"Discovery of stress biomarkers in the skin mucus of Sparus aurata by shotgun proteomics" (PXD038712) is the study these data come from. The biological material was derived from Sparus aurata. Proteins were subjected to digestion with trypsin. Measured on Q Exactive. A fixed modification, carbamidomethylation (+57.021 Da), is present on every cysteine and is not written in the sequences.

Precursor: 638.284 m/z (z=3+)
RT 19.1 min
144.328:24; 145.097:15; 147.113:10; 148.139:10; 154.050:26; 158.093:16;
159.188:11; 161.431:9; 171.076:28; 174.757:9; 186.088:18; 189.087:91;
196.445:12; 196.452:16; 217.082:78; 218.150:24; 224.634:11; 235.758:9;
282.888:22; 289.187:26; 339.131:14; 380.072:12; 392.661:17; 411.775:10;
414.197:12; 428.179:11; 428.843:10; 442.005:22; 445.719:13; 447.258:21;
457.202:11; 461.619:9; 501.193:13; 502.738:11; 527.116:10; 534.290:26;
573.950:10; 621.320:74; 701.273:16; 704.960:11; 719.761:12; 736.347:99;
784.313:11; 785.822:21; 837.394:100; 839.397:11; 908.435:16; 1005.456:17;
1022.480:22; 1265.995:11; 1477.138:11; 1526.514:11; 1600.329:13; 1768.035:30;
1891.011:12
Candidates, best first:
  SEENGTTTANATDSSSAAAK - 0.99
Modifications: none
Calculated monoisotopic mass: 1911.8294 Da
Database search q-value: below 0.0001
Protein match: RNA helicase (DDX19B, A0A671WUJ4)
Protein's organism: Sparus aurata
Measured neutral mass: 1911.830 Da
Order not shown by the fragments: S1-E2, E3-A9, S16-A17
Fragment assignments:
144.328:24 = unknown; 145.097:15 = y3^2+; 147.113:10 = y1; 148.139:10 = unknown; 154.050:26 = unknown; 158.093:16 = AN-CO internal;
159.188:11 = unknown; 161.431:9 = unknown; 171.076:28 = unknown; 174.757:9 = unknown; 186.088:18 = AN internal; 189.087:91 = a2;
196.445:12 = unknown; 196.452:16 = unknown; 217.082:78 = b2; 218.150:24 = y2; 224.634:11 = unknown; 235.758:9 = unknown;
282.888:22 = unknown; 289.187:26 = y3; 339.131:14 = unknown; 380.072:12 = unknown; 392.661:17 = unknown; 411.775:10 = unknown;
414.197:12 = unknown; 428.179:11 = unknown; 428.843:10 = unknown; 442.005:22 = unknown; 445.719:13 = y10-H2O^2+; 447.258:21 = y5;
457.202:11 = unknown; 461.619:9 = unknown; 501.193:13 = unknown; 502.738:11 = y11-H2O^2+; 527.116:10 = unknown; 534.290:26 = y6;
573.950:10 = unknown; 621.320:74 = y7; 701.273:16 = b7-H2O; 704.960:11 = unknown; 719.761:12 = unknown; 736.347:99 = y8;
784.313:11 = unknown; 785.822:21 = unknown; 837.394:100 = y9; 839.397:11 = unknown; 908.435:16 = y10; 1005.456:17 = y11-NH3;
1022.480:22 = y11; 1265.995:11 = unknown; 1477.138:11 = unknown; 1526.514:11 = unknown; 1600.329:13 = unknown; 1768.035:30 = unknown;
1891.011:12 = unknown